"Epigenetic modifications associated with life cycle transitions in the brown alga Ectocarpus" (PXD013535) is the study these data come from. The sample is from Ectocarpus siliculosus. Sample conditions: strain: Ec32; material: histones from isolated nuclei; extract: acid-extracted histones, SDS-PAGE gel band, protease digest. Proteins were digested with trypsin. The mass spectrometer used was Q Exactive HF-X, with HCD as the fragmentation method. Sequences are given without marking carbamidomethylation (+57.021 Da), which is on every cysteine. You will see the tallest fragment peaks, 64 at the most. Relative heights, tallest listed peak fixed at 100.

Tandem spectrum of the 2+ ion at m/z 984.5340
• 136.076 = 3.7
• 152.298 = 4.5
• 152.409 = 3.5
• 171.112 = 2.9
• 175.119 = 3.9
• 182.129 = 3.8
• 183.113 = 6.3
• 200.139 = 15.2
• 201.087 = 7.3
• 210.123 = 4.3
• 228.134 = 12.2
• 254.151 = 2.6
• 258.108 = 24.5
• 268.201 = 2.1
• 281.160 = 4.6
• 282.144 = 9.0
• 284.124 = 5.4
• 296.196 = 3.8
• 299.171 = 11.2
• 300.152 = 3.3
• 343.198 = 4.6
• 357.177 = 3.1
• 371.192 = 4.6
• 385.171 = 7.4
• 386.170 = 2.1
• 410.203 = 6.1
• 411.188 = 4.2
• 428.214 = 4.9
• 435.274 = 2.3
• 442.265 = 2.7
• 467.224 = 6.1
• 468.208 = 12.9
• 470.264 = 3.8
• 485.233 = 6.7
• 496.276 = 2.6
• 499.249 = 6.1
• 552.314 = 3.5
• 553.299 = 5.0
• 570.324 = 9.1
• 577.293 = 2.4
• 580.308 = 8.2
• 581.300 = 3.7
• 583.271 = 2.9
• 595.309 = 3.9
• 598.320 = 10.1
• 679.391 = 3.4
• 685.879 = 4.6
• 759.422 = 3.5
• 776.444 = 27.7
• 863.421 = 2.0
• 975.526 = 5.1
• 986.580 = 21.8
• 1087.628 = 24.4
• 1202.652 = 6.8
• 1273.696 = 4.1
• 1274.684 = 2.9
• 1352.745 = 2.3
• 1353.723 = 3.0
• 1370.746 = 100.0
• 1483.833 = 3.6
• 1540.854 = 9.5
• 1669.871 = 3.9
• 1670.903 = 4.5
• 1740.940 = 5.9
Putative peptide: QVAEGLPADTPLPPFFLR
Chance of being right: 99%
Modified residues: none
Molecular formula: C93H142N22O25
Calculated mass: 1967.0516 Da
Mass error: +0.9 ppm
Bond coverage: 13 of 17
Taxon: Ectocarpus siliculosus
Measured neutral mass: 1967.053 Da
Stretches of unproven order: Q1-V2, P11-L12, P14-F15, F16-L17
Matched peaks:
| m/z | ion |
|---|---|
| 171.112 | int. VA |
| 175.119 | y1 |
| 200.139 | a2 |
| 201.087 | int. AE |
| 210.123 | b2-18 |
| 228.134 | b2 |
| 258.108 | int. AEG |
| 281.160 | b3-18 |
| 282.144 | b3-17 |
| 284.124 | int. PAD |
| 299.171 | b3 |
| 357.177 | int. VAEG |
| 371.192 | int. AEGL |
| 385.171 | int. PADT |
| 410.203 | b4-18 |
| 411.188 | b4-17 |
| 428.214 | b4 |
| 435.274 | y3 |
| 467.224 | b5-18 |
| 468.208 | b5-17 |
| 485.233 | b5 |
| 552.314 | int. PLPPF |
| 570.324 | a6 |
| 580.308 | b6-18 |
| 581.300 | b6-17 |
| 595.309 | int. PADTPL |
| 598.320 | b6 |
| 679.391 | y5 |
| 685.879 | y12^2 |
| 759.422 | y6-17 |
| 776.444 | y6 |
| 863.421 | b9-18 |
| 975.526 | p-18^2 |
| 986.580 | y8 |
| 1087.628 | y9 |
| 1202.652 | y10 |
| 1273.696 | y11 |
| 1352.745 | y12-18 |
| 1353.723 | y12-17 |
| 1370.746 | y12 |
| 1483.833 | y13 |
| 1540.854 | y14 |
| 1669.871 | y15 |
| 1740.940 | y16 |